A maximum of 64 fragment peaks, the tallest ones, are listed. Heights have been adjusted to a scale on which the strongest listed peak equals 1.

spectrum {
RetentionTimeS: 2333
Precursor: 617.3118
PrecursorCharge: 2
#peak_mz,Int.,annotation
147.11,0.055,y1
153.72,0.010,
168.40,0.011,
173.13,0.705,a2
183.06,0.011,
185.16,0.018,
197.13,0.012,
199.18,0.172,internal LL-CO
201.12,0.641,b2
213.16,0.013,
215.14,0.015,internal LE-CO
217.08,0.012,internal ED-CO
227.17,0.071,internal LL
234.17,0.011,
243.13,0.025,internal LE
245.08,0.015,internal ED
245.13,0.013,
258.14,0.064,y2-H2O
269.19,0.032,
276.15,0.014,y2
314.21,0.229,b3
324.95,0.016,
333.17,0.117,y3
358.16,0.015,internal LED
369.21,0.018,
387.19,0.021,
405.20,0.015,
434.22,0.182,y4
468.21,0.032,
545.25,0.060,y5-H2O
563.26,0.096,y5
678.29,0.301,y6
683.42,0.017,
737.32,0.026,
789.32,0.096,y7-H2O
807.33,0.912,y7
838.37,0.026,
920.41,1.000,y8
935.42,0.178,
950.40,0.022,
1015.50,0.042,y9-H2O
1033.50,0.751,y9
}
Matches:
1. SLLLEDETGEK, probability 99%
Mods: none
Elemental formula: C52H88N12O22
Theoretical neutral mass: 1232.6136 Da
Cleavages seen: 9 of 10
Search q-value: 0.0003
Neutral mass: 1232.609 Da

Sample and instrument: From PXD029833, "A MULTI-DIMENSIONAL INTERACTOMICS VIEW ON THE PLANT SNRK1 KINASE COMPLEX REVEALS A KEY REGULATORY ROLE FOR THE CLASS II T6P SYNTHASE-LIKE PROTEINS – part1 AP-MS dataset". Biological source: Arabidopsis thaliana. Peptides were produced with trypsin as the protease.